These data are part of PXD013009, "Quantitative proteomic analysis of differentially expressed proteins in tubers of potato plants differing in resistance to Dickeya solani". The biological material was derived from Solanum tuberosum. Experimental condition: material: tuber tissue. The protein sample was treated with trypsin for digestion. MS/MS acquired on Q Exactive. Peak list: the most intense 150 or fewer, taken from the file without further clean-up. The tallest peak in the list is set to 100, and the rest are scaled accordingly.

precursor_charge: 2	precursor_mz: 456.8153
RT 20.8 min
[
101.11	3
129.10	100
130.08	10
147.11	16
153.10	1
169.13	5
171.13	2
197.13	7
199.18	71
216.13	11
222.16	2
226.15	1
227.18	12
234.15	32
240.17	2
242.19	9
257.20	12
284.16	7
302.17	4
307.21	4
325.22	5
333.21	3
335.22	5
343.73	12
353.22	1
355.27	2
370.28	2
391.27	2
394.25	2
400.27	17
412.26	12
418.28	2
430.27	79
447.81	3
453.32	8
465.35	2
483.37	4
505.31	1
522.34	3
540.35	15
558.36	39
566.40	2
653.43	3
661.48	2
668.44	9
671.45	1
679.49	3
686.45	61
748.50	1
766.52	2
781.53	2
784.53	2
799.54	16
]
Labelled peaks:
y1-H2O: 129.10
y4: 430.27
a2: 199.18
y6: 686.45
y5: 558.36
y2: 234.15
y7²⁺: 400.27
y1: 147.11
y7: 799.54
y5-H2O: 540.35
b2: 227.18
y6²⁺: 343.73
y4-H2O: 412.26
int(KK): 257.20
y2-H2O: 216.13
y6-H2O: 668.44
b4²⁺: 242.19
int(KKPV): 453.32
int(PVS): 284.16
int(KPV): 325.22
y6-NH3²⁺: 335.22
b4: 483.37
p-H2O²⁺: 447.81
y3: 333.21
b6: 679.49
K immonium: 101.11
y7-H2O: 781.53
y7-H2O²⁺: 391.27
b7: 766.52
b6-H2O: 661.48
b3: 355.27
int(LKK): 370.28
b4-H2O: 465.35
b7-H2O: 748.50
Best candidate: LLKKPVSK
Estimated probability: 99%
PTMs: none; Formula: C43H81N11O10; Calculated mass: 911.6168 Da; Bonds covered: 7 of 7; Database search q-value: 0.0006; Observed mass: 911.616 Da; Residues whose order the peaks leave open: none